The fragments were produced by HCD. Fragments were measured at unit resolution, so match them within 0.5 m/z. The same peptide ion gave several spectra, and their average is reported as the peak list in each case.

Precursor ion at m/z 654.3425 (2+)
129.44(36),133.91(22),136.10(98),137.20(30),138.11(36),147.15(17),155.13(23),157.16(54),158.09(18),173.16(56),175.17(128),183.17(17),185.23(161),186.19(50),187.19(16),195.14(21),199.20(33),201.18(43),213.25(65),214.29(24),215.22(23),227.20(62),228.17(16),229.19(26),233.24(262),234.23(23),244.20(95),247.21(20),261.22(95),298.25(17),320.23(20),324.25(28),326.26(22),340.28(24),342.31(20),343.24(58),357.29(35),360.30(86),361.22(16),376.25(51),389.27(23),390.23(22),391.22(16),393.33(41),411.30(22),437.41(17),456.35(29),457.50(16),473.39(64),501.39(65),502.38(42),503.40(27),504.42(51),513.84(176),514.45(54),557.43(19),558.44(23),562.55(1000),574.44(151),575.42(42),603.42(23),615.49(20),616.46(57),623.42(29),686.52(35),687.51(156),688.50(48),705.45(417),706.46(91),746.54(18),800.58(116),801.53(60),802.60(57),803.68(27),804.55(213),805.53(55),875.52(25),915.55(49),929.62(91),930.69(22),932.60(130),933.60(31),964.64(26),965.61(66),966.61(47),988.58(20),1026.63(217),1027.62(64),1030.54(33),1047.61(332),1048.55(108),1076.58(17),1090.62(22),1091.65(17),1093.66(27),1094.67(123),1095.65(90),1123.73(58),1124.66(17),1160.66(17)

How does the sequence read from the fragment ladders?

The precursor at m/z 654.3425, charge 2+, has a neutral mass of 1306.670 Da.

In the y series, reading runs from the C-terminus and begins at water plus a proton (19.018):
y1 175.17: +156.15 = R
y3 360.30: +185.13 = a gap that fits A + N, or G + K/Q (order open)
y4 473.39: +113.09 = L/I
y5 574.44: +101.05 = T
y6 705.45: +131.01 = M
y7 804.55: +99.10 = V
y8 932.60: +128.05 = K/Q
y9 1047.61: +115.01 = D
End of the y ladder to MH+: 260.07 = a gap that fits E + M, or F + L/I, or L/I + M(+15.99), or P + Y (order open)

Reading from the N-terminal end, the b series starts at a proton (1.007):
b2 261.22: +260.21 = a gap that fits E + M, or F + L/I, or L/I + M(+15.99), or P + Y (order open)
b3 376.25: +115.03 = D
b4 504.42: +128.17 = K/Q
b5 603.42: +99.00 = V

Combined: [260.21]D(K/Q)VMTL[185.13]R. These steps give only the mass of each gap. L is written for L/I.

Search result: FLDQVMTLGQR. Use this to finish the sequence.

FL accounts for the 260.21 gap (calc. 260.152).
GQ accounts for the 185.13 gap (calc. 185.080).
The whole peptide comes to 1306.670 Da, against 1306.670 measured.

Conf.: secure
Ion assignments: y1-H2O at 157.16; y1 at 175.17; a2 at 233.24; b2-NH3 at 244.20; b2 at 261.22; y3-H2O at 342.31; y3-NH3 at 343.24; y3 at 360.30; y3 isotope at 361.22; b3 at 376.25; y4-NH3 at 456.35; y4 at 473.39; b4 at 504.42; y5 at 574.44; b5 at 603.42; y6-H2O at 687.51; y6 at 705.45; y6 isotope at 706.46; y7 at 804.55; y7 isotope at 805.53; y8-NH3 at 915.55; y8 at 932.60; y8 isotope at 933.60; y9-NH3 at 1030.54; y9 at 1047.61; y9 isotope at 1048.55